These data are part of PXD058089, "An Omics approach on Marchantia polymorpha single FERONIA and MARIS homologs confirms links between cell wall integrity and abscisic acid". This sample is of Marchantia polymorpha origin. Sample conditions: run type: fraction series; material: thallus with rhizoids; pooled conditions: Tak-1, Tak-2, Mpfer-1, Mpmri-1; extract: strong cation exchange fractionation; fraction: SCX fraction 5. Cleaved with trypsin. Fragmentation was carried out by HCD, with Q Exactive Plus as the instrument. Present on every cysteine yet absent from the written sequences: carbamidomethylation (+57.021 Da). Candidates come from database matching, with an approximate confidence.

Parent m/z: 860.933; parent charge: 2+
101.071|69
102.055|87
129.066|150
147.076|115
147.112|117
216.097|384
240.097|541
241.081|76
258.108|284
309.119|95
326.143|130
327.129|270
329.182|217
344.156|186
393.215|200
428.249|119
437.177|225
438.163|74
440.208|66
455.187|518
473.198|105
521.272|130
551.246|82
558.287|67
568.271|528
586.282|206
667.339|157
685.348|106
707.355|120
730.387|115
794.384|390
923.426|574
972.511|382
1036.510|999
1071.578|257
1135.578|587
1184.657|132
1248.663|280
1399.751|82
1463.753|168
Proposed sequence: EQSQLVIESWQM[+15.9949]VK
Probability correct: 99%
Modifications: oxidation on M12
Calculated mass: 1719.8502 Da
Explained intensity: 91%
Bond coverage: 10 of 13
Order taken from the database: E1-Q2, S3-Q4, M12-V13
Assigned peaks: immonium Q 101.071; a_1 102.055; y_1 147.112; internal-QS 216.097; b_2-H2O 240.097; b_2-NH3 241.081; b_2 258.108; internal-QSQ-H2O 326.143; b_3-H2O 327.129; internal-SQL 329.182; internal-QSQ 344.156; y_3 393.215; internal-SQLV 428.249; b_4-H2O 455.187; b_4 473.198; y_4 521.272; a_5 558.287; b_5-H2O 568.271; b_5 586.282; b_6-H2O 667.339; b_6 685.348; y_5 707.355; y_6-CH4SO 730.387; y_6 794.384; y_7 923.426; y_8-CH4SO 972.511; y_8 1036.510; y_9-CH4SO 1071.578; y_9 1135.578; y_10-CH4SO 1184.657; y_10 1248.663; y_12-CH4SO 1399.751; y_12 1463.753